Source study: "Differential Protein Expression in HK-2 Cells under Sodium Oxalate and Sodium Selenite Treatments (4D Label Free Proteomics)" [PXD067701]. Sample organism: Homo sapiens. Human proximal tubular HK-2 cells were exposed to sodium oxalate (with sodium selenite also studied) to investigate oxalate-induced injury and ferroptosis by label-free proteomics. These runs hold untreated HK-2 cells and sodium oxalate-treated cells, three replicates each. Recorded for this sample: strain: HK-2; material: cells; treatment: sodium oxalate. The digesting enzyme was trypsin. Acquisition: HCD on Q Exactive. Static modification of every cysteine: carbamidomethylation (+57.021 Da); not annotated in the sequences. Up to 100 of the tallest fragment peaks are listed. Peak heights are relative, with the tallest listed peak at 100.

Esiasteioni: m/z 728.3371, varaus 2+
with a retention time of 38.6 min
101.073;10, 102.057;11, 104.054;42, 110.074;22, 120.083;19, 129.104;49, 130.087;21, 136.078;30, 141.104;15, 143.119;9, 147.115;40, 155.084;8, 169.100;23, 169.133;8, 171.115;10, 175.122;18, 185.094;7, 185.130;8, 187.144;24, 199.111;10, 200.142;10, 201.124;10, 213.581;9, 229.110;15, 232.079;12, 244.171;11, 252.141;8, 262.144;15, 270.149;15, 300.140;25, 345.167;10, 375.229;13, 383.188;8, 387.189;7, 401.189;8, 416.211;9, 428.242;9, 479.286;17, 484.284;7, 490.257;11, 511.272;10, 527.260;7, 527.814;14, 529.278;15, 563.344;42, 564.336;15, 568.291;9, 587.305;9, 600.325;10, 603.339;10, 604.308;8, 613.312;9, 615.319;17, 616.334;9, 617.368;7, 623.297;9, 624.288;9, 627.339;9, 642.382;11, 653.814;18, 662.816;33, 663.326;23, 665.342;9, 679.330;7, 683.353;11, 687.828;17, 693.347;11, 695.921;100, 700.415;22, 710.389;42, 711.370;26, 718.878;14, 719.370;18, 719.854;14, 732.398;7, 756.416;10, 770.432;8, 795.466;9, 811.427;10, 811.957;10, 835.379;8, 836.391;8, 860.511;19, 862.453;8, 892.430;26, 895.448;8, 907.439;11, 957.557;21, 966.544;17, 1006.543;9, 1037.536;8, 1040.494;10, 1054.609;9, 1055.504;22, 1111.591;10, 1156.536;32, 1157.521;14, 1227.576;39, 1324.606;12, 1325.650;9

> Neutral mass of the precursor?
1454.660 Da [(m/z − 1.00728) × 2].

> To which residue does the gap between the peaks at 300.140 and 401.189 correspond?
The observed gap, 101.049, agrees with the residue mass of threonine (T), 101.048.

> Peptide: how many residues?
A total of 12 residues.

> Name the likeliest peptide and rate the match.
MPATYCEIDLDK, probability 99%

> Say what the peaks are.
102.057	E immonium
104.054	M immonium
129.104	y(1)-H2O
130.087	y(1)-NH3
136.078	Y immonium
147.115	y(1)
262.144	y(2)
270.149	internal-PAT
300.140	b(3)
375.229	y(3)
401.189	b(4)
490.257	y(4)
603.339	y(5)
653.814	y(11)-H2O++
662.816	y(11)++
732.398	y(6)
892.430	y(7)
1156.536	y(9)
1227.576	y(10)
1324.606	y(11)

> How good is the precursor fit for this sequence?
Since the calculated m/z is 728.3284, the error works out to +12.0 ppm.

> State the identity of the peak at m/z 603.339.
Peak m/z 603.339 -> y(5): the last 5 residues (IDLDK), charge 1+.

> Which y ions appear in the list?
y1, y2, y3, y4, y5, y6, y7, y9, y10 and y11.

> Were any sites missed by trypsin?
No, none.